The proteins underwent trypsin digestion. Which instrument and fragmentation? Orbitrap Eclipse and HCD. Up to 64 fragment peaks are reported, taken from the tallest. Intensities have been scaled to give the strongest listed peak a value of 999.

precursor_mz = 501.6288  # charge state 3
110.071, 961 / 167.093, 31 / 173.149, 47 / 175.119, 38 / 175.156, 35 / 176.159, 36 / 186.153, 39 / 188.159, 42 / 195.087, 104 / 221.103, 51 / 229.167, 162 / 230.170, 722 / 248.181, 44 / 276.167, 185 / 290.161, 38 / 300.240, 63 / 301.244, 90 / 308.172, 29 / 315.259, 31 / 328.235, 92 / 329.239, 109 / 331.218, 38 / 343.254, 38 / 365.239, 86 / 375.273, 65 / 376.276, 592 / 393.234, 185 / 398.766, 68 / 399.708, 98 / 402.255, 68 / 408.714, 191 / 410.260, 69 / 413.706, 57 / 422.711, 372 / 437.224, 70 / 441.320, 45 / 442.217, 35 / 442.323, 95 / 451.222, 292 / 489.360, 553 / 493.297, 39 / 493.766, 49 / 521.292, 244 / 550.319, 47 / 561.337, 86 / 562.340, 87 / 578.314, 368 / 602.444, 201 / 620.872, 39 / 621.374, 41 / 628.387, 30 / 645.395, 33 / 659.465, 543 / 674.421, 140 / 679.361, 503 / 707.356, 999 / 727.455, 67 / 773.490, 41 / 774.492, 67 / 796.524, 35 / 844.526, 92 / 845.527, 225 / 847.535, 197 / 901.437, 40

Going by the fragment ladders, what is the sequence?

Precursor m/z 501.6288, charge 3+, neutral mass 1501.865 Da.

y series read C-terminus first; origin at water plus a proton (19.018):
y1 376.276: +357.258 = K(+229.16)
y2 489.360: +113.084 = L/I
y3 602.444: +113.084 = L/I
y4 659.465: +57.021 = G
y5 796.524: +137.059 = H
Between the last y ion and the whole peptide (MH+): 706.35 = a gap, left open

For the b series, read from the N-terminus and start from a proton (1.007):
b1 393.234: +392.227 = Y with the terminal +229.16
b2 521.292: +128.058 = Q
b3 578.314: +57.022 = G
b4 707.356: +129.042 = E
b6 901.437: +194.081 = a gap that fits G + H (order open)
MH+ - H2O - last b ion: 583.42 = a gap, left open

Record: peptide [TMT6plex]-YQGEHGLLK[TMT6plex], matched; mass 1501.866 Da, calculated. Note that the steps do not separate L from I.

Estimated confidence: 99%
Peak assignments: 707.36 is b4, 110.07 is H immonium, 230.17 is cleaved tag, 376.28 is y1, 489.36 is y2, 659.47 is y4, 679.36 is a4, 422.71 is b5(2+), 578.31 is b3, 451.22 is b6(2+), 521.29 is b2, 602.44 is y3, 393.23 is b1, 195.09 is HG internal, 365.24 is a1, 398.77 is y5(2+), 413.71 is b5-H2O(2+), 550.32 is a3, 901.44 is b6, 493.30 is a2, 796.52 is y5, 442.22 is b6-H2O(2+), 167.09 is HG-CO internal, 308.17 is HGL internal